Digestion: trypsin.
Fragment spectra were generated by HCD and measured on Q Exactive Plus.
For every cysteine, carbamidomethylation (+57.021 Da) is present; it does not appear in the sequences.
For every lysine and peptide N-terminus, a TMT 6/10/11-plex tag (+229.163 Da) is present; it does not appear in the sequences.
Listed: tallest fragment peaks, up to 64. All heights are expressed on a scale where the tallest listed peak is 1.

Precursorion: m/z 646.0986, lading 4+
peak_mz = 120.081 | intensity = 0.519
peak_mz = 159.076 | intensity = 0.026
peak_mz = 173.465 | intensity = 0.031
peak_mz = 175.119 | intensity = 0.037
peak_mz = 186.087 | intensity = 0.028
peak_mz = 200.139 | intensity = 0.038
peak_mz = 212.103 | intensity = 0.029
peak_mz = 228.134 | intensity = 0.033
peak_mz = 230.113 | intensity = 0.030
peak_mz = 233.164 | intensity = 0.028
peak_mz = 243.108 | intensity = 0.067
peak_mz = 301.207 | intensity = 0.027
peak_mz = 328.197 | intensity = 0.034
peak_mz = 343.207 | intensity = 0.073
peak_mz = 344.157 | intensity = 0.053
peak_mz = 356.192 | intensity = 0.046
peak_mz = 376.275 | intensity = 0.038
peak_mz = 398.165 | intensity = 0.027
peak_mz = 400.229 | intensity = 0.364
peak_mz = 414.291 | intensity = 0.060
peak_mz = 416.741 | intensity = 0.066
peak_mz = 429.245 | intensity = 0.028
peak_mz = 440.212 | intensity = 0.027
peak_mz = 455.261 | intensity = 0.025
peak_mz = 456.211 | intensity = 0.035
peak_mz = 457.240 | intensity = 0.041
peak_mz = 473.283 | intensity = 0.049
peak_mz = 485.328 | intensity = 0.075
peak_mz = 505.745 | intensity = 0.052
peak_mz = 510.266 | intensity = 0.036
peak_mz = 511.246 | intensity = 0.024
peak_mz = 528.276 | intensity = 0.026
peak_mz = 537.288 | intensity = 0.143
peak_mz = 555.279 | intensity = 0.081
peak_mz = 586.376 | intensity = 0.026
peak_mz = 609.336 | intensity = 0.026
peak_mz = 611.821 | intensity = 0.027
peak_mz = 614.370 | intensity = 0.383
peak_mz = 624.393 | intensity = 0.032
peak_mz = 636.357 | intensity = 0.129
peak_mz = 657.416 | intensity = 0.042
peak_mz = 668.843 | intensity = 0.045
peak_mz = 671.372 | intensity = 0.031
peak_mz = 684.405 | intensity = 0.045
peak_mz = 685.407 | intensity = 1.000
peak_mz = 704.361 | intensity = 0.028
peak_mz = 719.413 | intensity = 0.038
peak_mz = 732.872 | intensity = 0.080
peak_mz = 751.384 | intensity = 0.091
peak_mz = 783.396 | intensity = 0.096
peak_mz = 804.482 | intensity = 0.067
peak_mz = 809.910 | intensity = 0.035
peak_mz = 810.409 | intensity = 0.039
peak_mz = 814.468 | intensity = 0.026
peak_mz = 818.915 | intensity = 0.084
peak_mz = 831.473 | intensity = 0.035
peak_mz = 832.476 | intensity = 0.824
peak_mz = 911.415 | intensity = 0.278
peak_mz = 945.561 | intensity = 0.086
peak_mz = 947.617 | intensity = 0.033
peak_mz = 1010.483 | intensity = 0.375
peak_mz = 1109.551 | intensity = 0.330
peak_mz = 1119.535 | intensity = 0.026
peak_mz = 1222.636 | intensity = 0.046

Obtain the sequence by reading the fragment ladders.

Precursor m/z 646.0986, charge 4+, neutral mass 2580.365 Da.

y ladder as read from the C-terminus, with water plus a proton (19.018) as the base:
y1 175.119: +156.101 = R
y3 400.229: +225.110 = a gap that fits P + Q (order open)
y4 537.288: +137.059 = H
y5 636.357: +99.069 = V
y6 751.384: +115.027 = D
y7 911.415: +160.031 = C(+57.02)
y8 1010.483: +99.068 = V
y9 1109.551: +99.068 = V
y10 1222.636: +113.085 = L/I
From the last y ion up to MH+: 1358.74 = an unassigned stretch

From the N-terminus, the b series, with one proton (1.007) as its origin:
b1 301.207: +300.200 = A with the terminal +229.16
b2 414.291: +113.084 = L/I
b3 485.328: +71.037 = A
b4 614.370: +129.042 = E
b5 685.407: +71.037 = A
b6 832.476: +147.069 = F
b7 945.561: +113.085 = L/I

The complement of y 1222.636 lies 414.18 from b 945.561: an unassigned stretch

So far the sequence reads ALAEAFL[414.18]LVVCDVH[225.110]R, with masses in place of the unread parts. L is written for L/I.

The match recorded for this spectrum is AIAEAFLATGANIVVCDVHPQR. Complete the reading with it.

- ATGAN: calculated 414.186, observed 414.18
- PQ: calculated 225.111, observed 225.110
Whole peptide: calculated 2580.369 Da, measured 2580.365.

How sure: very high
Ion assignments:
b5 685.407
b6 832.476
immonium F 120.081
b4 614.370
y8 1010.483
y3 400.229
y9 1109.551
y7 911.415
y4 537.288
y5 636.357
y14++ 783.396
y6 751.384
b7 945.561
y15++ 818.915
y9++ 555.279
y13++ 732.872
b3 485.328
int(GAN) 243.108
a6 804.482
b2 414.291
int(TGAN) 344.157
y8++ 505.745
int(GANI) 356.192
y10 1222.636
y11++ 668.843
a5 657.416
y15-NH3++ 810.409
int(NI-CO) 200.139
y1 175.119
y15-H2O++ 809.910
y7++ 456.211
int(NI) 228.134
int(ATG) 230.113
int(ATG-H2O) 212.103
y12++ 704.361
int(AN) 186.087
y10++ 611.821
b1 301.207
int(TG) 159.076
a4 586.376
b6-H2O 814.468